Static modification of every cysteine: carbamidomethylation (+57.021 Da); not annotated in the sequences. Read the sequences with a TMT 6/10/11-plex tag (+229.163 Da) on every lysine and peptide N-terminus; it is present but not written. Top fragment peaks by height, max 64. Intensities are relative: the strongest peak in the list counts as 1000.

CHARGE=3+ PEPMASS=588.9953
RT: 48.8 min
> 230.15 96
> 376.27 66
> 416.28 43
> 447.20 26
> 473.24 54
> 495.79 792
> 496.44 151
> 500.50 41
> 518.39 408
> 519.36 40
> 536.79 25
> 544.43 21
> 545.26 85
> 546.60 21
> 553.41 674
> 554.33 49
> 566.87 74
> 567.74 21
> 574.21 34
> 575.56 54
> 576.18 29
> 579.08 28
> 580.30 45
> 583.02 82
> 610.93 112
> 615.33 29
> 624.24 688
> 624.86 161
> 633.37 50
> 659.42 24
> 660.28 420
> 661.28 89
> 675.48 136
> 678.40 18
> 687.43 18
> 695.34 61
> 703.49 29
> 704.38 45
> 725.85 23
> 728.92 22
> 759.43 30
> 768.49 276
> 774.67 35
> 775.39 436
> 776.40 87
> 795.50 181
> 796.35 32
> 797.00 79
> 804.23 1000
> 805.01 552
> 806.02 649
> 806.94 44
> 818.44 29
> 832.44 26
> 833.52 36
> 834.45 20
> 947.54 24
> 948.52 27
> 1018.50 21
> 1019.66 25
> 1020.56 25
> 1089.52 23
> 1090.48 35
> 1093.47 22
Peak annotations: y1 (376.27), b1 (416.28), y5(2+) (495.79), y3 (518.39), y3 isotope (519.36), b2 (545.26), y6(2+) (553.41), b5(2+) (566.87), precursor-H2O(3+) (583.02), y7(2+) (610.93), b6(2+) (624.24), y4 (633.37), b3 (660.28), b3 isotope (661.28), y8(2+) (675.48), b8(2+) (695.34), b4 (775.39), b4 isotope (776.40)
Candidate peptides:
  WEDDKDAAK [0.99]
Intensity explained: 51%
Bonds covered: 7 of 8
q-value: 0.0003
Protein: Ribosome biogenesis protein BMS1 homolog (BMS1, Q14692)
Precursor neutral mass: 1763.964 Da

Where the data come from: The sample material stems from Homo sapiens. Conditions of this sample: fraction: 18. The digest was prepared with trypsin. Which instrument and fragmentation? Orbitrap Fusion Lumos and CID. Expect fragment mass errors of up to 0.5 m/z.